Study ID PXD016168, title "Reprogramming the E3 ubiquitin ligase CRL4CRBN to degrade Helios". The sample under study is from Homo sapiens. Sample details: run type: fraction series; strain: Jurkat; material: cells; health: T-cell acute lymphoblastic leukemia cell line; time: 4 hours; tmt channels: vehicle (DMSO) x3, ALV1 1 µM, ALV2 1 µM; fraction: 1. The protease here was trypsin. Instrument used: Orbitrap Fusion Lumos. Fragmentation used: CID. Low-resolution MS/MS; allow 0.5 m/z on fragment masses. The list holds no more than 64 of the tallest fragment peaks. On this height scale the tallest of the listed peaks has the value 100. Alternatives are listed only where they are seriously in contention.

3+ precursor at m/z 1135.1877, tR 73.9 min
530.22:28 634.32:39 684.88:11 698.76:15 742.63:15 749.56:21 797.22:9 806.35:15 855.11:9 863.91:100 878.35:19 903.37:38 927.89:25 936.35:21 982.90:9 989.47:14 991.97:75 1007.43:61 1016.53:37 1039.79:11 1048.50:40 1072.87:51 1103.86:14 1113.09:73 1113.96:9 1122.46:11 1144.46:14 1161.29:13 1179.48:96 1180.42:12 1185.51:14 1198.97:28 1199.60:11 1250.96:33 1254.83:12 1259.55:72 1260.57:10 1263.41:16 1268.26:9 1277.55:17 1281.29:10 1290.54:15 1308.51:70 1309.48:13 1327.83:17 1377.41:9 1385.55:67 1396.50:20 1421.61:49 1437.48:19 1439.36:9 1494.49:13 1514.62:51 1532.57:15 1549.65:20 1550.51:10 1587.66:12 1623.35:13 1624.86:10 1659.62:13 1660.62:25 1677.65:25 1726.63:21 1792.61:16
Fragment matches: 530.22 [b3] | 634.32 [y3] | 698.76 [b10(2+)] | 806.35 [b12(2+)] | 863.91 [b13(2+)] | 878.35 [y5] | 903.37 [b6] | 927.89 [b14(2+)] | 982.90 [b15-H2O(2+)] | 989.47 [y6-H2O] | 991.97 [b15(2+)] | 1007.43 [y6] | 1016.53 [b7] | 1048.50 [b16(2+)] | 1072.87 [y16(2+)] | 1113.09 [b17(2+)] | 1122.46 [y7] | 1144.46 [b8] | 1179.48 [y8] | 1180.42 [y8 iso1] | 1185.51 [y18-H2O(2+)] | 1198.97 [b19(2+)] | 1250.96 [y19(2+)] | 1259.55 [b9] | 1260.57 [b9 iso1] | 1263.41 [b20(2+)] | 1290.54 [y9-H2O] | 1308.51 [y9] | 1309.48 [y9 iso1] | 1385.55 [b22(2+)] | 1396.50 [b10] | 1421.61 [y10] | 1437.48 [y22(2+)] | 1494.49 [y23(2+)] | 1514.62 [b24(2+)] | 1549.65 [y11] | 1550.51 [y11 iso1] | 1677.65 [y12] | 1726.63 [b13] | 1792.61 [y13]
Potential peptides: {"(tmt)-GENPFEIQDHSQDQQIEGDEEDEEK(tmt)": "very high"}
Molecular formula: C136[13C]8H217N35[15N]2O58
Calculated monoisotopic mass: 3402.5377 Da
Precursor error: +1.0 ppm
Cleavages seen: 18 of 24
Protein: DBIRD complex subunit ZNF326 (ZNF326, Q5BKZ1)
Taxon: Homo sapiens